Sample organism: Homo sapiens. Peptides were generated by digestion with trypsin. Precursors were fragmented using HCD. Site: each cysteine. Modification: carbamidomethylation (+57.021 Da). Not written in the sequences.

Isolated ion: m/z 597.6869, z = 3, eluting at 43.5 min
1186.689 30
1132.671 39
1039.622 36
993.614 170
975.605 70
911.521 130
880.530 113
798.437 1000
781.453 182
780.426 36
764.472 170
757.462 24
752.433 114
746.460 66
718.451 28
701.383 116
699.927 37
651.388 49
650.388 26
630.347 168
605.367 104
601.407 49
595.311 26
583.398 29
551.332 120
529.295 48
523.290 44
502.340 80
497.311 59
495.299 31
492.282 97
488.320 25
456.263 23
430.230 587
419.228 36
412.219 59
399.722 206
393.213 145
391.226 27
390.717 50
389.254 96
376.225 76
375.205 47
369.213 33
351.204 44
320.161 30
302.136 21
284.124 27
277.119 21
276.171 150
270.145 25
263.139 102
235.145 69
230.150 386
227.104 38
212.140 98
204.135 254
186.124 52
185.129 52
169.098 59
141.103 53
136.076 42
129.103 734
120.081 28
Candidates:
* TKYVIFKIPATVPEGK: confident
Modifications: none | Precursor mass error: +2.6 ppm | Intensity explained: 88% | Bond coverage: 12 of 15 | Species: Homo sapiens | Precursor neutral mass: 1790.039 Da | Residues the ladder does not order: T1-K2, P13-E14, G15-K16
Peak labels: immonium F (120.081); y1-H2O (129.103); immonium Y (136.076); int(PA-CO) (141.103); int(PA) (169.098); y2-H2O (186.124); y2 (204.135); b2-H2O (212.140); int(PE) (227.104); b2 (230.150); int(YV-CO) (235.145); int(YV) (263.139); int(PAT) (270.145); int(FK) (276.171); int(PEG) (284.124); int(PATV) (369.213); b3-H2O (375.205); int(YVI) (376.225); int(IFK) (389.254); y8-H2O++ (390.717); b3 (393.213); y8++ (399.722); y4-H2O (412.219); y4 (430.230); y9++ (456.263); int(VIFK) (488.320); b4 (492.282); b8++ (497.311); int(IFKI) (502.340); int(YVIF) (523.290); y5 (529.295); int(PATVPE) (595.311); b5 (605.367); y6 (630.347); y12++ (650.388); y13++ (699.927); y7 (701.383); b6 (752.433); y8-H2O (780.426); y14++ (781.453); y8 (798.437); b7 (880.530); y9 (911.521); b8-H2O (975.605); b8 (993.614); y10 (1039.622); y11 (1186.689)